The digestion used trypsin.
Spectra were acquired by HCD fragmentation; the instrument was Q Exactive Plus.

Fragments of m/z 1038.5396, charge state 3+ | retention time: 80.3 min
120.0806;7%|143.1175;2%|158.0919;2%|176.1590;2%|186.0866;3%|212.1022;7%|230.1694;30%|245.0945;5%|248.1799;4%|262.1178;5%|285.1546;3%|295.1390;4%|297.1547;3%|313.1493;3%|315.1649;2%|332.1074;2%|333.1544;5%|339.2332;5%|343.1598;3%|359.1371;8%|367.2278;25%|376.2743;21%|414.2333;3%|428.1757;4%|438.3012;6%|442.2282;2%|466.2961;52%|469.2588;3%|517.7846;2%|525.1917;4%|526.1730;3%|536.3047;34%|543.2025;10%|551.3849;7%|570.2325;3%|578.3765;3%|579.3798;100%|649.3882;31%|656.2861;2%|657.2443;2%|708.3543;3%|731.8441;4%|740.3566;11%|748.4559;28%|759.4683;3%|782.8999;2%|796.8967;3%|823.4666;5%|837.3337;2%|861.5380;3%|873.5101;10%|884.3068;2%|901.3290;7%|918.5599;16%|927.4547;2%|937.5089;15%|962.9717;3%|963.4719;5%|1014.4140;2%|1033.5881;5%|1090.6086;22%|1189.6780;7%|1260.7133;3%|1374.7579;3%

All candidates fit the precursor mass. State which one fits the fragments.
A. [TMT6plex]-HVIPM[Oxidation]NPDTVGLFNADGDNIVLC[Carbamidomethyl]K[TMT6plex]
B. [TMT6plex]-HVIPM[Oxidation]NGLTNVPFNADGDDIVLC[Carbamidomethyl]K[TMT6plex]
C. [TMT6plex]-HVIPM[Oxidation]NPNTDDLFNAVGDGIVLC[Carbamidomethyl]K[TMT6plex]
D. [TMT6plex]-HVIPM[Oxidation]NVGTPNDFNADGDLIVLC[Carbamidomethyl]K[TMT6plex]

The answer is C. For the b and y ions, the match counts are 13 for A, 11 for B, 22 for C and 11 for D.

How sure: 99%
Fragment ions: {"120.0806": "Imm-F", "158.0919": "int NA-CO", "186.0866": "int NA", "212.1022": "int NP", "230.1694": "intact tag", "245.0945": "int PM[Oxidation]", "262.1178": "int FN", "285.1546": "int NAV", "295.1390": "int PNT-H2O", "313.1493": "int PNT", "332.1074": "int TDD", "333.1544": "int FNA", "339.2332": "a1", "343.1598": "int AVGD", "359.1371": "int PM[Oxidation]N", "367.2278": "b1", "376.2743": "y1", "428.1757": "int PNTD", "438.3012": "a2", "466.2961": "b2", "469.2588": "b6^2", "517.7846": "b7^2", "536.3047": "y2", "543.2025": "int PNTDD", "551.3849": "a3", "570.2325": "int PM[Oxidation]NPN", "579.3798": "b3", "649.3882": "y3", "656.2861": "int PNTDDL", "731.8441": "b11-NH3^2", "740.3566": "b11^2", "748.4559": "y4", "759.4683": "b5-CH4SO", "796.8967": "b12^2", "823.4666": "b5", "861.5380": "y5", "873.5101": "b6-CH4SO", "918.5599": "y6", "927.4547": "b14^2", "937.5089": "b6", "962.9717": "b15^2", "963.4719": "b15^2 isotope", "1033.5881": "y7", "1090.6086": "y8", "1189.6780": "y9", "1260.7133": "y10", "1374.7579": "y11"}